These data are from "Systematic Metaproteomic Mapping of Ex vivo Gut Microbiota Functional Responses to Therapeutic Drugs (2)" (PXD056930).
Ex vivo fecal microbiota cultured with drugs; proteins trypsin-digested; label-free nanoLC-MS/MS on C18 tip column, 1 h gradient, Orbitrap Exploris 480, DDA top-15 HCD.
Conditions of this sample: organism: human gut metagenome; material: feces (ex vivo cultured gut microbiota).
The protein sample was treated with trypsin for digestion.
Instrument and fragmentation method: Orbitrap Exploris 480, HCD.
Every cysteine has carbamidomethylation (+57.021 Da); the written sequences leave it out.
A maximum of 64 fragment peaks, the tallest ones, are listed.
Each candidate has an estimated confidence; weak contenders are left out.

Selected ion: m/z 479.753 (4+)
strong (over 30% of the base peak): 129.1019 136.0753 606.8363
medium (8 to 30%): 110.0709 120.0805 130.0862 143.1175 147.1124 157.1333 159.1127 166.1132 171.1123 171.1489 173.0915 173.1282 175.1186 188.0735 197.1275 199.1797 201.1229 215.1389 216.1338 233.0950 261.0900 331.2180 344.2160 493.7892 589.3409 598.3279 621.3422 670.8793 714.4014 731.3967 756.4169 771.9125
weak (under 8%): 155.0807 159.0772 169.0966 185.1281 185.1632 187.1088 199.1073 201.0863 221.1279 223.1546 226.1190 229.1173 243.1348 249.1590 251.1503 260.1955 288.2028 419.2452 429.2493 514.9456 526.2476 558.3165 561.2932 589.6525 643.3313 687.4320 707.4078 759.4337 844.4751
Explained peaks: 175.1186: y1 +R, 331.2180: y2 +R, 166.1132: y2²⁺, 344.2160: y5²⁺ +KLD, 493.7892: y8²⁺ +ALD, 558.3165: y9²⁺ +E, 606.8363: y10²⁺ +P, 670.8793: y11²⁺ +K, 714.4014: y12²⁺ +S, 771.9125: y13²⁺ +D, 514.9456: y13³⁺, 261.0900: b2 +ME, 598.3279: y10-NH3²⁺, 233.0950: a2, 526.2476: internal PEALD
Putative peptide: MEIDSKPEALDKLDRR 99%
Molecular formula: C80H138N24O28S
Monoisotopic mass: 1914.9833 Da
Intensity explained: 30%
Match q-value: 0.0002
Precursor neutral mass: 1914.983 Da
Order not fixed by the main ion series: M1-E2, A9-D11, K12-D14